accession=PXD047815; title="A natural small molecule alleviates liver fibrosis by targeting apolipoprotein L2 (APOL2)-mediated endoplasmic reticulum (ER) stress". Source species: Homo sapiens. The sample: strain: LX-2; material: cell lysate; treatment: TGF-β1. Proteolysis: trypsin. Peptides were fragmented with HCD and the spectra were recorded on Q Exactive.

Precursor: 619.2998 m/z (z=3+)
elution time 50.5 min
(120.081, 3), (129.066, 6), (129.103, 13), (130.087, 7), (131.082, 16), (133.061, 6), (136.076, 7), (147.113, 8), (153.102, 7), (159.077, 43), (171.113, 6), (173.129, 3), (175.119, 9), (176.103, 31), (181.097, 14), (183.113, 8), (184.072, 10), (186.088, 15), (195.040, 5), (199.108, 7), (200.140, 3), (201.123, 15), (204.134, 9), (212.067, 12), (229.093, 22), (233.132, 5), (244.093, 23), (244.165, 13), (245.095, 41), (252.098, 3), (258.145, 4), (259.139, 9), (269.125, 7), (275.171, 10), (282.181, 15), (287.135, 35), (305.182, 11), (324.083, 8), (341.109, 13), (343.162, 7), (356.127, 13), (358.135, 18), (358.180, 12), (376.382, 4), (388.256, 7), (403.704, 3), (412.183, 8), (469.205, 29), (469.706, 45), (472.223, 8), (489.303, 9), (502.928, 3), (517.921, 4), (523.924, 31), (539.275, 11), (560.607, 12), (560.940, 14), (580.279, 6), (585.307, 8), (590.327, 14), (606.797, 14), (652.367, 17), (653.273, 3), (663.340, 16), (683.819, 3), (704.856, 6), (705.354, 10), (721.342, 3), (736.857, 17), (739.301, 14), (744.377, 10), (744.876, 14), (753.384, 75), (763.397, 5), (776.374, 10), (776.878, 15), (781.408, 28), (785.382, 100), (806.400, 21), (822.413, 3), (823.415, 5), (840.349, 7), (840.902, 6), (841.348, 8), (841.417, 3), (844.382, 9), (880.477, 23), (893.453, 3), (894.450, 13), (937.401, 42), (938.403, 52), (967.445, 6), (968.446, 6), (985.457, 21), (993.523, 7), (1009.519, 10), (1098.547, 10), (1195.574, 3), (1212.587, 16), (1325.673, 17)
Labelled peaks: 785.38 is y13++, 159.08 is b2, 287.14 is b3, 523.92 is y13+++, 806.40 is y7, 736.86 is y12++, 131.08 is a2, 776.88 is y13-NH3++, 590.33 is y5, 129.10 is y1-H2O, 305.18 is y3, 705.35 is y6, 259.14 is a3, 204.13 is y2, 147.11 is y1, 130.09 is y1-NH3, 269.13 is b3-H2O, 136.08 is Y immonium, 840.90 is y14-NH3++, 403.70 is y7++
Interpretation: TGQPM[Dioxidation]INLYTDRETGK
ID confidence: 85%
Competing matches: none
Calculated mass: 1854.8782 Da | Precursor error: -0.3 ppm | Share of listed intensity explained: 27% | Bond coverage: 9 of 15 | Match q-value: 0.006 | Species: Homo sapiens | Measured neutral mass: 1854.878 Da | Residues the ladder does not order: T1-G2, M5-Y9, R12-E13